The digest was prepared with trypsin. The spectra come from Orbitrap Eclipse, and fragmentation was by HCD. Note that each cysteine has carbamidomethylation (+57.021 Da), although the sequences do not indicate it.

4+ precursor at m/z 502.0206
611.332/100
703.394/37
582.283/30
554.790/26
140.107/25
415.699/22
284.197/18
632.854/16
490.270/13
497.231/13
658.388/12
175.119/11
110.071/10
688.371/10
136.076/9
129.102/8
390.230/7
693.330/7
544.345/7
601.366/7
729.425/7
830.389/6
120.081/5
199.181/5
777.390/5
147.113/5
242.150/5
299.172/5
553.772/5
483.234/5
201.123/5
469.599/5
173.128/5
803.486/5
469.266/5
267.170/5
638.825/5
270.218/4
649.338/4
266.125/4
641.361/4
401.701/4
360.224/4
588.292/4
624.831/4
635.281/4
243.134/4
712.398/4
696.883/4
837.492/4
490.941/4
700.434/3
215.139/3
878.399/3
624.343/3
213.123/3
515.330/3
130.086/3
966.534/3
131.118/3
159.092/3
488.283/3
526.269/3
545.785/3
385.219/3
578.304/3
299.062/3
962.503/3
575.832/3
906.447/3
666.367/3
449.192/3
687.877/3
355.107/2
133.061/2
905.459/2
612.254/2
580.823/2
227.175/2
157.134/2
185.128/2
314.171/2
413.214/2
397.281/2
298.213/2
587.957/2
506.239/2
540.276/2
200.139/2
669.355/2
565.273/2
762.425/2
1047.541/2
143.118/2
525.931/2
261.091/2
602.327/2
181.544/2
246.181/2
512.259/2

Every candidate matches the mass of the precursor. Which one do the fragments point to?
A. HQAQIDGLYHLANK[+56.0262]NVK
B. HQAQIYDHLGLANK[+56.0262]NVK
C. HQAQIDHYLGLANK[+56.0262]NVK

C.

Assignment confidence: 0.90
Fragment assignments:
imm(H) 110.071
y1-H2O 129.102
y1-NH3 130.086
imm(Y) 136.076
y1 147.113
int. GLA 242.150
y2 246.181
b2 266.125
int. LGL 284.197
int. LAN 299.172
y3 360.224
int. NK[+56.0262]N 413.214
b7++ 415.699
b8++ 497.231
y4 544.345
b9++ 553.772
b5 578.304
b10++ 582.283
b11++ 638.825
y5-NH3 641.361
y5 658.388
b6 693.330
y6-NH3 712.398
y6 729.425
b7 830.389